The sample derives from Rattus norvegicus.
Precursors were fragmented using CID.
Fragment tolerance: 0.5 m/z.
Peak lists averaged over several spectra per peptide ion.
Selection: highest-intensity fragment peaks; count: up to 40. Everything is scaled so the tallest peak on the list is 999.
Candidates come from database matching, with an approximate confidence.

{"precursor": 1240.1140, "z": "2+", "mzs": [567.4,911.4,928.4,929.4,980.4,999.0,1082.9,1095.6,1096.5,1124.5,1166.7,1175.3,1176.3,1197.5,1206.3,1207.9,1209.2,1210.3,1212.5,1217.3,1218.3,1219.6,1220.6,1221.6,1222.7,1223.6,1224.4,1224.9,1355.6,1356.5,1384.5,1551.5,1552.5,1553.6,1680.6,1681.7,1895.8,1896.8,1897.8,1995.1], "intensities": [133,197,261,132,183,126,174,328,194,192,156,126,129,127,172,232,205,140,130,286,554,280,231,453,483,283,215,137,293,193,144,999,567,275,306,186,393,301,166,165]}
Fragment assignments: 980.4 -> y8, 1095.6 -> y9 +D, 1355.6 -> y11 +LF, 1551.5 -> y13 +PV, 1680.6 -> y14 +E, 1895.8 -> y16 +SQ, 1082.9 -> y19^2 +GIV, 928.4 -> b9, 1124.5 -> b11 +PV, 911.4 -> b9-NH3, 1219.6 -> b12-H2O, 929.4 -> b9 iso1, 1096.5 -> y9 iso1, 1356.5 -> y11 iso1, 1552.5 -> y13 iso1, 1681.7 -> y14 iso1, 1896.8 -> y16 iso1
Best hit: SNIGIVSQEPVLFDC[+57.0215]SIMDNIK
Confidence: 90%
PTMs: carbamidomethylation on C15
Molecular formula: C107H175N27O36S2
Calculated monoisotopic mass: 2478.2134 Da
Explained intensity: 51%
Cleavages seen: 7 of 21
Protein match: Bile salt export pump (Abcb11, O70127)
Position in protein: 1154-1175
Order not shown by the fragments: S1-I3, G4-V6, S7-Q8, P10-V11, L12-F13, C15-K22